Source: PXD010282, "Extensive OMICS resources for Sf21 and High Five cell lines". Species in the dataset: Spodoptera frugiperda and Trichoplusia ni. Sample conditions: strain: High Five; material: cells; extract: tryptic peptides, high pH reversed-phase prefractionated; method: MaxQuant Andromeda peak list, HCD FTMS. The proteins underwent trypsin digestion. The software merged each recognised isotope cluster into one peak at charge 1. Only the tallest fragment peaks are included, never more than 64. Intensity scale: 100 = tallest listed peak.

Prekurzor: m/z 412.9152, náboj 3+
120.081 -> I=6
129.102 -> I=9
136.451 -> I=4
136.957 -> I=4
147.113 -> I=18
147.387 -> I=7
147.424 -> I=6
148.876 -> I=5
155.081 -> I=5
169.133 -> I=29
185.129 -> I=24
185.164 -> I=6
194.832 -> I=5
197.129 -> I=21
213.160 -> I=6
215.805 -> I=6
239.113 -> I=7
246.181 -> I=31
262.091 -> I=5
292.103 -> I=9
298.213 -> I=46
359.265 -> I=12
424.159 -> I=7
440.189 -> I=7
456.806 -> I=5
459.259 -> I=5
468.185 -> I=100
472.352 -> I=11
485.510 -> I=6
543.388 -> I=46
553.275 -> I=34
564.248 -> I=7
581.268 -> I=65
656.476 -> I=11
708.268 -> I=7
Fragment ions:
129.102,y1-H2O
147.113,y1
185.129,int LA
185.164,int IV-CO
213.160,int IV
239.113,b2
246.181,y2
298.213,int ILA
359.265,y3
440.189,a4
468.185,b4
472.352,y4
543.388,y5
553.275,a5
581.268,b5
656.476,y6
ID: HTDNILAIIVK (confidence 0.99)
Modified residues: none
Chemical formula: C56H97N15O16
Theoretical neutral mass: 1235.7238 Da
Share of listed intensity explained: 74%
Cleavages seen: 8 of 10
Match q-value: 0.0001